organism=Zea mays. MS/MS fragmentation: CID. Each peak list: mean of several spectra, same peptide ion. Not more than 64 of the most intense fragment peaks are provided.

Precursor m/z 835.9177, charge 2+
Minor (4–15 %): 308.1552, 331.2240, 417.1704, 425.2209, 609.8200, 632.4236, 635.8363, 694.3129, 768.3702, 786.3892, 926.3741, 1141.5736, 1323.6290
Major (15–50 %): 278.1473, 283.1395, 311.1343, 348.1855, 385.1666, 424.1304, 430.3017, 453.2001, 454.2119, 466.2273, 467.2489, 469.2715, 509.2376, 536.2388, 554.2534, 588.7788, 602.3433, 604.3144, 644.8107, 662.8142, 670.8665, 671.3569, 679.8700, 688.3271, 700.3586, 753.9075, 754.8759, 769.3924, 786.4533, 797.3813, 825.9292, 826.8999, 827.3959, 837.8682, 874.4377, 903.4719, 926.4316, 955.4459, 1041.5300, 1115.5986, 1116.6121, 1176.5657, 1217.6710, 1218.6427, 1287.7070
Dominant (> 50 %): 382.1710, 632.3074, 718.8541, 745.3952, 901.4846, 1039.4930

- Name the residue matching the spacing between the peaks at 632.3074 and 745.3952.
  The step is 113.0878; leucine or isoleucine (L/I) has residue mass 113.0841 and matches it.

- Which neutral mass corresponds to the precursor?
  From (m/z − 1.00728) × 2 we get 1669.821 Da.

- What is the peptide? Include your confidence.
  1. YALFHLETVMTSMK (prob. 99%)

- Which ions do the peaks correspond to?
  632.3074 b5, 718.8541 y12^2+, 1039.4930 y9, 745.3952 b6, 588.7788 y10^2+, 348.1855 b3, 827.3959 parent-NH3^2+, 1176.5657 y10, 926.4316 y8, 604.3144 a5, 797.3813 y7, 826.8999 parent-H2O^2+, 466.2273 y4, 874.4377 b7, 688.3271 b12-H2O^2+, 278.1473 y2, 644.8107 b11-H2O^2+, 1323.6290 y11

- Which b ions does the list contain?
  b3, b5, b6 and b7.

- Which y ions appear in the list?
  y2, y4, y7, y8, y9, y10, y11 and y12.

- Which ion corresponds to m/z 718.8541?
  What appears at m/z 718.8541 is y12^2+, namely the last 12 residues (LFHLETVMTSMK), charge 2+.